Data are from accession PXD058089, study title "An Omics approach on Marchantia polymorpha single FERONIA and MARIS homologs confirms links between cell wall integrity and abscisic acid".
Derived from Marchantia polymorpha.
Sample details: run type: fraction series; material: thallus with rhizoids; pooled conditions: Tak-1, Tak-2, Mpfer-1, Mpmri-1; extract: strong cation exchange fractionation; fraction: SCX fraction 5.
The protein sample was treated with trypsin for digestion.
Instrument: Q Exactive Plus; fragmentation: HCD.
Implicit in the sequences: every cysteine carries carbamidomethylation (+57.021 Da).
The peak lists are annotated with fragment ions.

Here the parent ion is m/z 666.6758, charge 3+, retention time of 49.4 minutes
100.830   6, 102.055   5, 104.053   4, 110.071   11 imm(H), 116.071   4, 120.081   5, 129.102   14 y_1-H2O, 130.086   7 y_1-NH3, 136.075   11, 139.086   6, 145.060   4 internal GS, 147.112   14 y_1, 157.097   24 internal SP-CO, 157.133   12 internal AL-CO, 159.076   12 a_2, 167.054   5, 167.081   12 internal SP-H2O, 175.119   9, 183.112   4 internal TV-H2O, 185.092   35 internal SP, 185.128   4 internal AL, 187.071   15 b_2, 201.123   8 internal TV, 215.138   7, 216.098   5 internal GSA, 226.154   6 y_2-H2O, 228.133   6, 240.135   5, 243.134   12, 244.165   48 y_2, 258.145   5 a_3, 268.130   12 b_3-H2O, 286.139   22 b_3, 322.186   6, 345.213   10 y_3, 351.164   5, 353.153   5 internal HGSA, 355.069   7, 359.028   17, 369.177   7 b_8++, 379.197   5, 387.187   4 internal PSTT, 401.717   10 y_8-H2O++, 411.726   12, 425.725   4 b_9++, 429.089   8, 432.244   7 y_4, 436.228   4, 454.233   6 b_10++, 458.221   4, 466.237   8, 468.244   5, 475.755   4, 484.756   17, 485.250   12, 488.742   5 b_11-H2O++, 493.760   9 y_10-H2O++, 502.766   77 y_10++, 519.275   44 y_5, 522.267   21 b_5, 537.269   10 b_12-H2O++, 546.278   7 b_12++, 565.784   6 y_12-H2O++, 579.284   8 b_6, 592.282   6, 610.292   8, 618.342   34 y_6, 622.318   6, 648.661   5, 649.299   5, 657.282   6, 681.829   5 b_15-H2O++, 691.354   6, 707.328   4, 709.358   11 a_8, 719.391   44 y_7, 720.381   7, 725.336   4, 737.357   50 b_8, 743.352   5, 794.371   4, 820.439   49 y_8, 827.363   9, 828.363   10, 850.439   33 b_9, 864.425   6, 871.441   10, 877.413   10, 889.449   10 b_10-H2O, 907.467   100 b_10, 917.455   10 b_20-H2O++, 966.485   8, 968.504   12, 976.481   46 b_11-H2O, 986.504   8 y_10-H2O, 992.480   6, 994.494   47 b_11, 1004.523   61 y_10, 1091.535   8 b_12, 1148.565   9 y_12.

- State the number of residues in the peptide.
  Length: 21 residues.

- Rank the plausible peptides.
  DAVVHGSALGSPSTTVSSTPK
Assignment confidence: very high, 99%
Not ruled out: none close

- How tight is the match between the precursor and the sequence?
  m/z calculated: 666.6761. Resulting error: -0.5 ppm.

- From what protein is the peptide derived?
  SAP domain-containing protein (AXG93_4363s1020, A0A176W2N2), residues 490 to 510.

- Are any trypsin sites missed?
  No site was missed.

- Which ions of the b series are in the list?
  b2, b3, b5, b6, b8, b9, b10, b11 and b12.